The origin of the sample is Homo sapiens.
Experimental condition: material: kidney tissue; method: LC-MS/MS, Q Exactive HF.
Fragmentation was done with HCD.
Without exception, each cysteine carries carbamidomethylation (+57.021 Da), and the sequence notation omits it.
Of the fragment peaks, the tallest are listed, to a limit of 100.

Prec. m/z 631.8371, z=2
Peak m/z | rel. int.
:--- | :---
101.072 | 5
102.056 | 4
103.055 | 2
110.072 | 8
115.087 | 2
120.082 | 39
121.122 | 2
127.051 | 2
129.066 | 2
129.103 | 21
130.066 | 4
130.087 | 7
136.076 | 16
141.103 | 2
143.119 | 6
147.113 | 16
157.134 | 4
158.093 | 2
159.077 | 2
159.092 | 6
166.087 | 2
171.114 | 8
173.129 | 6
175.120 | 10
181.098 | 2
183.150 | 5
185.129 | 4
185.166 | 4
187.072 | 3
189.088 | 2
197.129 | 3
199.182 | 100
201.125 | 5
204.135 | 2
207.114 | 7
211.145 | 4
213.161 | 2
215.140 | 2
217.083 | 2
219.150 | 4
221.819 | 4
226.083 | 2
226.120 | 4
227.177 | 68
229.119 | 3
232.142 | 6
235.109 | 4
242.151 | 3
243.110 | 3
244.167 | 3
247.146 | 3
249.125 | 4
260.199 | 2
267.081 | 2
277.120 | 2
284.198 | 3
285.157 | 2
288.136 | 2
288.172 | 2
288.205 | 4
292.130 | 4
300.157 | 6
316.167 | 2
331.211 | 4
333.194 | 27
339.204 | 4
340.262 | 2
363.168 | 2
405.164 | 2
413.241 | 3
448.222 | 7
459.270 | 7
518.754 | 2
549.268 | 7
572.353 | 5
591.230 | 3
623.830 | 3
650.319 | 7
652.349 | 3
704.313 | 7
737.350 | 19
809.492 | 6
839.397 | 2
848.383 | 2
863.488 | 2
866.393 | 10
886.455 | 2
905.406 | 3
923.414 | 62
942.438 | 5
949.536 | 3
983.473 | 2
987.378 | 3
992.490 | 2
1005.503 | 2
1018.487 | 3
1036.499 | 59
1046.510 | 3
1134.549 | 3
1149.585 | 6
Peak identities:
a2: 199.182
b2: 227.177
y8: 923.414
y9: 1036.499
y2: 333.194
y1-H2O: 129.103
y6: 737.350
y1: 147.113
y7: 866.393
LG internal: 171.114
y1-NH3: 130.087
y4: 549.268
y3: 448.222
y5: 650.319
imm. W: 159.092
LG-CO internal: 143.119
y10: 1149.585
LGE internal: 300.157
imm. E: 102.056
y9-H2O: 1018.487
LLG internal: 284.198
GE internal: 187.072
y8-H2O: 905.406
LLGE internal: 413.241
ST internal: 189.088
y9++: 518.754
y2-NH3: 316.167
y7-H2O: 848.383
ES internal: 217.083
GE-CO internal: 159.077
b3: 340.262
STTD internal: 405.164
Best match: LLLGESTTDWK - confident
PTMs: none
Chemical formula: C57H91N13O19
Calculated monoisotopic mass: 1261.6554 Da
Precursor error: +3.3 ppm
Explained intensity: 63%
Backbone bonds with an ion: 10 of 10
Source protein: Cytoplasmic dynein 1 heavy chain 1 (DYNC1H1, Q14204)
Protein positions: 3326-3336
Protein's organism: Homo sapiens
Order not shown by the fragments: none